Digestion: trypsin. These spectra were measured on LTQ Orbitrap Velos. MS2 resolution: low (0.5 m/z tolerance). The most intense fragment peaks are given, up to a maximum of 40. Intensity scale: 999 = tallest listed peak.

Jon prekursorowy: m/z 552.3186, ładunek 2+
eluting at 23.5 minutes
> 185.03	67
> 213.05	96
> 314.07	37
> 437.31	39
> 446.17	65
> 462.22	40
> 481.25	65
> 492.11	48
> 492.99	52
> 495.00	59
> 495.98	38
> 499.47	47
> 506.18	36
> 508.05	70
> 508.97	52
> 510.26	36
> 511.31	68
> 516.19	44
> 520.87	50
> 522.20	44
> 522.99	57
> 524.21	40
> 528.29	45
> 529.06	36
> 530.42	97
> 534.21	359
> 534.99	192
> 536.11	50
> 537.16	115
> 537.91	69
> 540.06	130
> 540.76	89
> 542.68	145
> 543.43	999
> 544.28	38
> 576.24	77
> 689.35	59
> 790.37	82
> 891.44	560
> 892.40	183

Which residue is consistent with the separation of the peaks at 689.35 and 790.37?
The observed gap, 101.02, agrees with the residue mass of threonine (T), 101.05.

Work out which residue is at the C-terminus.
K, lysine.

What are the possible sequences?
1. LVTTLNSDLK: secure, 99%

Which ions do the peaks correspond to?
a2	185.03
b2	213.05
b3	314.07
y8^2	446.17
y4	462.22
b5-H2O	510.26
b5	528.29
parent-H2O^2	543.43
y5	576.24
y6	689.35
y7	790.37
y8	891.44
y8 M+1	892.40

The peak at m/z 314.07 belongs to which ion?
m/z: 314.07 | Ion: b3 | Description: the first 3 residues (LVT), charge 1+

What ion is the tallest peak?
Ion: parent-H2O^2. m/z: 543.43. Corresponds to the whole peptide after loss of water.

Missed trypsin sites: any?
Count: 0.

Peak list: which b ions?
b2, b3 and b5.